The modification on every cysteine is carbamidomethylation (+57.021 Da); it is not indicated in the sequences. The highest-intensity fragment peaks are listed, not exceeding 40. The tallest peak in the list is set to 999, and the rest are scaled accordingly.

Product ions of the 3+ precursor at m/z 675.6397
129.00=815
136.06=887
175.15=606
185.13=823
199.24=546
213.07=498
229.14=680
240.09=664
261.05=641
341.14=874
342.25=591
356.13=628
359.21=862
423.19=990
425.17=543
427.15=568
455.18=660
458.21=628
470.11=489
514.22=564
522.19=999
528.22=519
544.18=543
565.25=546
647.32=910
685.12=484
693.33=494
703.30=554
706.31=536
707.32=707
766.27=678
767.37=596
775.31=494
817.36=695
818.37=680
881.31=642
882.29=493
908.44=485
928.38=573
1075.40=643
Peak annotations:
ion	m/z
y3 +M(ox)EK	423.19
y4 +V	522.19
y6 +DE	766.27
y7 +D	881.31
b2 +EM	261.05
b6	703.30
b3-H2O	356.13
b4-H2O	455.18
Putative peptide: EMLVETAIEQDDEVM(ox)EK (prob. 90%)
Molecular formula: C83H137N19O35S2; Error: +0.3 ppm; Matched intensity: 22%; Bonds covered: 6 of 16; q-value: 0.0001; Order taken from the database: E1-M2, L3-T6, A7-Q10, D12-E13, M15-K17

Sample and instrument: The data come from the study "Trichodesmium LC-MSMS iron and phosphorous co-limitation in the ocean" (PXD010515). Sample species: Trichodesmium erythraeum IMS101. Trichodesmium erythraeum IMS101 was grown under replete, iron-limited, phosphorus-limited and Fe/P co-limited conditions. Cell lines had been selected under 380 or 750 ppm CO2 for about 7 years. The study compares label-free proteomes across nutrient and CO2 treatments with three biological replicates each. The sample: strain: IMS101. Digested with trypsin. Acquisition was done on Orbitrap Fusion. The fragment scans are low resolution (about ±0.5 m/z).